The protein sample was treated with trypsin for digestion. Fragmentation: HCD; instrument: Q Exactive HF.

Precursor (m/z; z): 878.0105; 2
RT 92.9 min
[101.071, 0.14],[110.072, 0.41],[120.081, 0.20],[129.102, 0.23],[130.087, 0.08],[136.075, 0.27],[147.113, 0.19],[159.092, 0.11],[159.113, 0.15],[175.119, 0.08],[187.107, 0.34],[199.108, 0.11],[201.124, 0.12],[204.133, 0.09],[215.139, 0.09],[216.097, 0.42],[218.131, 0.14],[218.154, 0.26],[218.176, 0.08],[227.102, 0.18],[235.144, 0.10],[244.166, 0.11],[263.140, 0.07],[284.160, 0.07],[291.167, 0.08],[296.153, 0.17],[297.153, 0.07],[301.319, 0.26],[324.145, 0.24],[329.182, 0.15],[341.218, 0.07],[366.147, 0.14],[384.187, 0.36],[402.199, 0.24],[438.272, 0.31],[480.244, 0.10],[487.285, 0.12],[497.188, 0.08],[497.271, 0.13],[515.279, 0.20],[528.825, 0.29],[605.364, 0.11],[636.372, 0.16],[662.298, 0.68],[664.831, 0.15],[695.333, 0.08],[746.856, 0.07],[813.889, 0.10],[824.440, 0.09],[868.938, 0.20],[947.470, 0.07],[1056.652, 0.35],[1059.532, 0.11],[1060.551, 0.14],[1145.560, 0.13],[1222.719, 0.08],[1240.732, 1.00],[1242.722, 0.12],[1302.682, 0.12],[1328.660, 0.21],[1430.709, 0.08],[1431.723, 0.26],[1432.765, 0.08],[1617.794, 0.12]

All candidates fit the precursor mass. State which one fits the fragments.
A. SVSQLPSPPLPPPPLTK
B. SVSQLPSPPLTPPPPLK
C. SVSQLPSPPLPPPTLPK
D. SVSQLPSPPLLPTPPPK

Choose D, SVSQLPSPPLLPTPPPK. Count the b and y ions that match: 7 for A, 7 for B, 8 for C and 11 for D.

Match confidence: probable, 90%
Fragment annotation: 101.071 [Q immonium] | 129.102 [y1-H2O] | 130.087 [y1-NH3] | 147.113 [y1] | 159.113 [a2] | 187.107 [b2] | 244.166 [y2] | 329.182 [internal SQL] | 341.218 [y3] | 384.187 [b4-H2O] | 402.199 [b4] | 438.272 [y4] | 487.285 [a5] | 497.271 [b5-H2O] | 515.279 [b5] | 528.825 [y10^2] | 605.364 [internal PSPPLL] | 636.372 [y6] | 1056.652 [y10] | 1222.719 [y12-H2O] | 1240.732 [y12]